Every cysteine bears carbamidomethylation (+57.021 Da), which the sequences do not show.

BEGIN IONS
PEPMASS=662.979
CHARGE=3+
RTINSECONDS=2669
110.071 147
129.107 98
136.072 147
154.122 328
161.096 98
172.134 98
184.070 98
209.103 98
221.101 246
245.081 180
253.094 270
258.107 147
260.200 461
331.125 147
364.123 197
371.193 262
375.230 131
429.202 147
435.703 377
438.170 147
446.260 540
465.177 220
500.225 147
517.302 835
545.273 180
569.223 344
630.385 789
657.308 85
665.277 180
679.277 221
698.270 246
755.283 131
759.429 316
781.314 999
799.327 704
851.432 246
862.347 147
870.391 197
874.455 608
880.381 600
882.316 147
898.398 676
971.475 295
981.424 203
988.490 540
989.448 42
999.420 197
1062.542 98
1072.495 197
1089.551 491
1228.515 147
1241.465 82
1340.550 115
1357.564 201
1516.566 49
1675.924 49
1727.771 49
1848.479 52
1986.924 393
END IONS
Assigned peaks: 260.200: y2, 375.230: y3, 446.260: y4, 517.302: y5, 630.385: y6, 759.429: y7, 874.455: y8, 988.490: y9, 1089.551: y10, 545.273: y10++, 569.223: b5, 698.270: b6, 799.327: b7, 898.398: b8, 999.420: b9, 500.225: b9++, 1228.515: b11, 1357.564: b12, 679.277: b12++, 1727.771: b16, 971.475: y9-NH3, 1072.495: y10-NH3, 781.314: b7-H2O, 880.381: b8-H2O, 981.424: b9-H2O, 1340.550: b12-NH3, 161.096: a2, 657.308: p-NH3+++, 1986.924: p, 253.094: int. HD, 331.125: int. TND, 371.193: int. IAAD, 429.202: int. DEIA, 110.071: imm H
Leading candidate: STQHDETVTNDEIAADLK (99%)
Formula: C81H131N23O35 | Calculated monoisotopic mass: 1985.9178 Da | Matched intensity: 76% | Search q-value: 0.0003 | Observed mass: 1985.915 Da | Termini: one end was not made by the enzyme

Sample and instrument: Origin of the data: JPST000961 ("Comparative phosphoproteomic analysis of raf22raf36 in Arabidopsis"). Taxonomy: Arabidopsis thaliana. Proteins were digested with trypsin. The spectra were recorded on TripleTOF 5600.